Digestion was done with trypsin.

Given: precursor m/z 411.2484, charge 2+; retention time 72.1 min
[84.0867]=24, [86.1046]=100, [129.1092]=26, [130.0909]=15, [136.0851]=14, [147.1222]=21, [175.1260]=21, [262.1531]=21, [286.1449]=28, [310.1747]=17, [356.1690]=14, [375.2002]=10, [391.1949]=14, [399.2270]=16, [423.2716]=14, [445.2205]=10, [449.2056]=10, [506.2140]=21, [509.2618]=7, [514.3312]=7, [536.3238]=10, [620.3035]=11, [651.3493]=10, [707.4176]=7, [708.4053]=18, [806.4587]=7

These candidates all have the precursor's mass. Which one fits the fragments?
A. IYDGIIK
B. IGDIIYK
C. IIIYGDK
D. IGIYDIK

The answer is B. Tally of matched b and y ions: 2 for A, 7 for B, 1 for C and 2 for D.

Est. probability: 0.99
Labelled peaks:
286.1449: b3
708.4053: y6
310.1747: y2
399.2270: b4
130.0909: y1-NH3
423.2716: y3
536.3238: y4
651.3493: y5